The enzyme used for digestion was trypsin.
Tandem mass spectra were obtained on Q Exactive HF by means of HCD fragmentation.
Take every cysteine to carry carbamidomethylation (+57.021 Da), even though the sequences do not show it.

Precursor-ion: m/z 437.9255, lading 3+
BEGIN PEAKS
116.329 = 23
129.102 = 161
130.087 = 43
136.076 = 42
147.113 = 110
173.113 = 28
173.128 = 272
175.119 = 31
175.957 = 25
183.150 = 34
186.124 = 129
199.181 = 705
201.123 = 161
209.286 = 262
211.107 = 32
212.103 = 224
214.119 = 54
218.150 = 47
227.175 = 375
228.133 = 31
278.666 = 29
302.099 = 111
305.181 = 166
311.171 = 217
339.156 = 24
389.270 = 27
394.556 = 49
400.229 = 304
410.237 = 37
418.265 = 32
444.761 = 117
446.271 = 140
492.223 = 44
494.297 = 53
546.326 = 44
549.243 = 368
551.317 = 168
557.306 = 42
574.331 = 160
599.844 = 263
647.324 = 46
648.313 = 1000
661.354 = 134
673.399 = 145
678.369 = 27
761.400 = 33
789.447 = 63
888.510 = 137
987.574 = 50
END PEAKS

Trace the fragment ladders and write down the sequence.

Precursor at m/z 437.9255 and 3+, hence neutral mass 1310.755 Da.

y series | from C-terminus | start H2O + H+ (19.018):
y1 147.113: +128.095 = K
y2 218.150: +71.037 = A
y3 305.181: +87.031 = S
y4 418.265: +113.084 = L/I
y5 546.326: +128.061 = Q
y6 661.354: +115.028 = D
y7 789.447: +128.093 = K
y8 888.510: +99.063 = V
y9 987.574: +99.064 = V
How far from the last y ion to MH+? 324.19 = an unassigned stretch

So far the sequence reads [324.19]VVKDQLSAK, with masses in place of the unread parts. Leu and Ile weigh the same, so both are written L.

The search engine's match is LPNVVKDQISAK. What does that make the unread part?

The gap of 324.19 is LPN, calculated 324.180.
Whole peptide: calculated 1310.756 Da, measured 1310.755.

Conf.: 99%
Peak labels:
- y1-H2O, 129.102
- y1-NH3, 130.087
- y1, 147.113
- a2, 183.150
- y2-NH3, 201.123
- y2, 218.150
- y3, 305.181
- int PNV, 311.171
- y11+++, 400.229
- int PNVV, 410.237
- y4, 418.265
- y8++, 444.761
- y9++, 494.297
- y5, 546.326
- y10++, 551.317
- b11-H2O++, 574.331
- y11++, 599.844
- y6, 661.354
- y7, 789.447
- y8, 888.510
- y9, 987.574